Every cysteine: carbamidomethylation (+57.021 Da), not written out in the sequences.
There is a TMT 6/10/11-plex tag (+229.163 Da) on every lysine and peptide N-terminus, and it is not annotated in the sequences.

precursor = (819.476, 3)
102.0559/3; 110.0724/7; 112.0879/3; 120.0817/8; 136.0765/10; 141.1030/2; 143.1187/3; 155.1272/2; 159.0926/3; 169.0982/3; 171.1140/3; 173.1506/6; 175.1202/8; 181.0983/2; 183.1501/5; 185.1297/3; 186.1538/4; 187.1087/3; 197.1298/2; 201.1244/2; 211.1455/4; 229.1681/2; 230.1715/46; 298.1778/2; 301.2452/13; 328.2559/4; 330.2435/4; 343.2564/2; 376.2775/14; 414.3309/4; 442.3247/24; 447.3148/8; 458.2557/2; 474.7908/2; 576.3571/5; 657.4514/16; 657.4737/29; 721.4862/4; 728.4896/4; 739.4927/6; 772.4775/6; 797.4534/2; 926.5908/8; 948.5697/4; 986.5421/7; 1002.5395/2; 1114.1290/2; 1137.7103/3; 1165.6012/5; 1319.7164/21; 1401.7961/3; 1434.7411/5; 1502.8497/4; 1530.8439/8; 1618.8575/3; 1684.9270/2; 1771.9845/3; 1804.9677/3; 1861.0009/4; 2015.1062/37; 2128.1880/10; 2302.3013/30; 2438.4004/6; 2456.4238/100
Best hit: VLPLSVALDANGEPTAPLAK + a sodium ion in place of a proton (+21.982 Da) (site open)
Assignment confidence: good
Taxon: Cupriavidus necator | Observed mass: 2455.406 Da
Peak assignments:
230.1715  cleaved tag
298.1778  internal PLS
301.2452  a1+
376.2775  y1+
414.3309  a2+
442.3247  b2+
447.3148  y2+
657.4514  y4+
721.4862  b5-H2O+
728.4896  y5+
739.4927  b5+
926.5908  y7+
1137.7103  b9+
1319.7164  y11+
1434.7411  y12+
1502.8497  a13+
1530.8439  b13+
1618.8575  y14+
1804.9677  y16+
2015.1062  y18+
2128.1880  y19+
2456.4238  precursor+

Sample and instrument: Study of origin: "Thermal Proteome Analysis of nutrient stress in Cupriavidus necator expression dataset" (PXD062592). Organism: Cupriavidus necator H16. Sample details: strain: H16; material: cells. Peptides were generated by digestion with trypsin. The peptides were measured on Q Exactive. Multiply charged fragments may be listed at their singly charged m/z, since the data were charge-deconvoluted.